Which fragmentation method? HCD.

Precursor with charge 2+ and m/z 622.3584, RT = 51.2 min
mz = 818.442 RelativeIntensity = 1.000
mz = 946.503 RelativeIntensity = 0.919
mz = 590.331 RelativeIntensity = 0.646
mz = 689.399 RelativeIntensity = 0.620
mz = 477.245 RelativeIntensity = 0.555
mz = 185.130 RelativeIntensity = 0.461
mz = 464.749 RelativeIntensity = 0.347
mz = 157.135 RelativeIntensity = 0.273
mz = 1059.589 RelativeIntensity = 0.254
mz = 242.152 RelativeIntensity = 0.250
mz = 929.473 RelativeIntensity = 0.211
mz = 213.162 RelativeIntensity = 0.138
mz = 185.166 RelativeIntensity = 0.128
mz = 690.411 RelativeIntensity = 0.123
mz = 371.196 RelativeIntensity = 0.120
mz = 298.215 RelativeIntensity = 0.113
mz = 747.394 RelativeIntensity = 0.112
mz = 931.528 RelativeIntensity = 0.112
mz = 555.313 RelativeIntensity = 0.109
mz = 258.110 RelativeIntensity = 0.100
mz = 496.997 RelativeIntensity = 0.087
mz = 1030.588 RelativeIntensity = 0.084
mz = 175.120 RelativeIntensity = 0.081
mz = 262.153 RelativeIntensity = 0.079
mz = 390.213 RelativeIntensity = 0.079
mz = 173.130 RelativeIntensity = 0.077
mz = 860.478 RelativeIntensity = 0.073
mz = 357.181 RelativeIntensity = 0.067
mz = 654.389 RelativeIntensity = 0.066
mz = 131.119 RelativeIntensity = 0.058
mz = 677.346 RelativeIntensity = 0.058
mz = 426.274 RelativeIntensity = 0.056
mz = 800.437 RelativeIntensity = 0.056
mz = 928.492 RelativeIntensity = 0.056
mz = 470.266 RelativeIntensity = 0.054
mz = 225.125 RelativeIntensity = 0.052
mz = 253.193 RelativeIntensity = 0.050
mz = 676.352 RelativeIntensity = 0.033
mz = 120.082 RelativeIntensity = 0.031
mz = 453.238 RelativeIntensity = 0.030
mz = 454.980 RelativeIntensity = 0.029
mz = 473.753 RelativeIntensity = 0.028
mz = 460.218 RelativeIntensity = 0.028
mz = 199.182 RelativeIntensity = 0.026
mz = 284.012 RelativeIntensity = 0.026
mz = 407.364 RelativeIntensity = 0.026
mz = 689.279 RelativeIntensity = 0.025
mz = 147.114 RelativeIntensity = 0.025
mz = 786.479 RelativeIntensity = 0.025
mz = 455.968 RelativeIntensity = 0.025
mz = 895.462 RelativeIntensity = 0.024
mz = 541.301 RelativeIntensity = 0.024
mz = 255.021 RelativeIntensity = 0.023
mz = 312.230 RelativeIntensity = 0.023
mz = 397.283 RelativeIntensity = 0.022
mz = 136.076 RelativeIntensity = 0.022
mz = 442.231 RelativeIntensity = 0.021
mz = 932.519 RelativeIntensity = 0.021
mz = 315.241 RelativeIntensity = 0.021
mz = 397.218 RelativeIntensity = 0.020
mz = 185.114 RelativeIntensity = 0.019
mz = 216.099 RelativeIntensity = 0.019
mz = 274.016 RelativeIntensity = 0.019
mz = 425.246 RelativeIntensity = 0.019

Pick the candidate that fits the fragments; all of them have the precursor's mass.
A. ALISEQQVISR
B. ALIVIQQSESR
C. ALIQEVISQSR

C = ALIQEVISQSR.

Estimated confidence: 99%
Explained peaks: 157.135 a2+, 175.120 y1+, 185.130 b2+, 185.166 internal VI-CO, 213.162 internal VI, 216.099 internal SQ, 242.152 internal IQ, 258.110 internal QE, 262.153 y2+, 298.215 b3+, 357.181 internal QEV, 371.196 internal IQE, 390.213 y3+, 426.274 b4+, 460.218 y4-NH3+, 464.749 y8-H2O++, 470.266 internal IQEV, 473.753 y8++, 477.245 y4+, 555.313 b5+, 590.331 y5+, 654.389 b6+, 689.399 y6+, 800.437 y7-H2O+, 818.442 y7+, 928.492 y8-H2O+, 929.473 y8-NH3+, 946.503 y8+, 1059.589 y9+